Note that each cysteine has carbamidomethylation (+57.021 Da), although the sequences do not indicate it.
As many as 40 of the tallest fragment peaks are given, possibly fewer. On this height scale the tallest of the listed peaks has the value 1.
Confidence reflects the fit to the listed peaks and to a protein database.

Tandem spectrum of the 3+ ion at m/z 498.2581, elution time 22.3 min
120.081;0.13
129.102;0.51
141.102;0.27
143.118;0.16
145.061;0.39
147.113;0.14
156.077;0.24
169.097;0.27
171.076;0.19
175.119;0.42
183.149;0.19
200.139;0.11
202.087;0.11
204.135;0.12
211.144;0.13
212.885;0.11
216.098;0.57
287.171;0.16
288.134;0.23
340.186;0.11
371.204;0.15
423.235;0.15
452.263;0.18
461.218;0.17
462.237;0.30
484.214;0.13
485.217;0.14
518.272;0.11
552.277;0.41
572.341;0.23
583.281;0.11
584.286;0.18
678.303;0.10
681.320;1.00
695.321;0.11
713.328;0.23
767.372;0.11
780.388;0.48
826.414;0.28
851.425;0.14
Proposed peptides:
* RVDFCKDPSAIGK, probable, 90%
Modifications: only the fixed ones; Calculated mass: 1491.7504 Da; Error: +1.4 ppm; Source protein: Caspase-6 (CASP6, P55212); Position in protein: 260-272; Observed mass: 1491.752 Da; Stretches of unproven order: R1-D3, K6-D7, P8-I11
Peaks accounted for: 129.102 y1-H2O, 572.341 y6, 461.218 b7++, 371.204 b3, 147.113 y1, 120.081 b2-NH3++, 204.135 y2, 518.272 b4, 678.303 b5
Likely co-fragmented peptide: SGAVEETFR, charge 2, m/z 498.25; its peaks: 145.061 b2, 175.119 y1, 216.098 b3, 423.235 y3, 552.277 y4, 681.320 y5, 780.388 y6, 851.425 y7

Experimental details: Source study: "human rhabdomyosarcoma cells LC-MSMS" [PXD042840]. Origin (species): Homo sapiens. Conditions of this sample: strain: RD cell line; EV-A71 strain H; material: cells; medium: DMEM with 2% FBS; treatment: EV-A71 infection + Pien Tze Huang; dose: 20 µg/mL Pien Tze Huang; MOI 0.01; time: 24 h. Peptides were generated by digestion with trypsin. The fragmentation method was HCD, and the measurements were made on Q Exactive HF.